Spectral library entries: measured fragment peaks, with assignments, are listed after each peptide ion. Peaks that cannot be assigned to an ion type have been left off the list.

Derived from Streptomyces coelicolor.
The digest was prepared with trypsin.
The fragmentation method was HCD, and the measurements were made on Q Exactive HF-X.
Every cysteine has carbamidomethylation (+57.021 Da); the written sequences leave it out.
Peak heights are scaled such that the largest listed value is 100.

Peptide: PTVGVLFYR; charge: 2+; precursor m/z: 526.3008
<pre>
120.081|30 (F immonium)
129.102|18 (VG-CO internal)
136.076|13 (Y immonium)
157.097|3 (VG internal)
158.093|6 (y1-NH3)
171.113|71 (a2)
173.128|14 (TV-CO internal)
175.119|26 (y1)
181.097|58 (b2-H2O)
183.113|3 (TV-H2O internal)
185.164|3 (VL-CO internal)
199.107|54 (b2)
201.123|5 (TV internal)
213.159|3 (VL internal)
233.164|3 (LF-CO internal)
256.166|4 (VGV internal)
258.144|3 (TVG internal)
261.159|3 (LF internal)
270.181|8 (a3)
280.165|14 (b3-H2O)
298.177|3 (b3)
321.156|6 (y2-NH3)
337.187|3 (b4-H2O)
338.182|6 (y2)
355.197|9 (b4)
468.223|8 (y3-NH3)
485.251|13 (y3)
581.309|4 (y4-NH3)
598.334|29 (y4)
697.403|14 (y5)
737.399|3 (y6-NH3)
754.423|100 (y6)
853.492|100 (y7)
936.525|4 (y8-H2O)
954.540|73 (y8)
</pre>
Estimated confidence: 0.99